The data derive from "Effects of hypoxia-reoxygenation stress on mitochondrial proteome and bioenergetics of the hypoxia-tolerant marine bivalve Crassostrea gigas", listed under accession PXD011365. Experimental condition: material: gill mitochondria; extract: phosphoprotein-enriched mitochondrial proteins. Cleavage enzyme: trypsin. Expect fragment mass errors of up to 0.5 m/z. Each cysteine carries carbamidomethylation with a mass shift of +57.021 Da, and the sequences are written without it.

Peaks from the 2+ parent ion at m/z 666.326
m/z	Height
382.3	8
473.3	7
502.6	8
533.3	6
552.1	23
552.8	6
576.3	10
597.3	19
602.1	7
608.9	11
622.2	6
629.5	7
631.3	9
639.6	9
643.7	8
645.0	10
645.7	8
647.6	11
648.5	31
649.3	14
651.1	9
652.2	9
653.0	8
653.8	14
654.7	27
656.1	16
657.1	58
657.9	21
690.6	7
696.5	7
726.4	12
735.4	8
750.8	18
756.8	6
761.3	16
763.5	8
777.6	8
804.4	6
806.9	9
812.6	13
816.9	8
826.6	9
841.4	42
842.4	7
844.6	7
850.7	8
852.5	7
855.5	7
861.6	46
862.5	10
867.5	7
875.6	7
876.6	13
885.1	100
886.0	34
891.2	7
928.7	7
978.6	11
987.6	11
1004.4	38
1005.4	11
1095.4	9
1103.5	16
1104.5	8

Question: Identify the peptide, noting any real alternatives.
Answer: EVVYDESQLIH, secure, 99%

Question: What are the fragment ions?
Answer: y3 = 382.3, b4-H2O = 473.3, y5 = 597.3, precursor-H2O++ = 657.1, y6 = 726.4, b7-H2O = 804.4, y7 = 841.4, y7 isotope = 842.4, y8 = 1004.4, y8 isotope = 1005.4, y9 = 1103.5, y9 isotope = 1104.5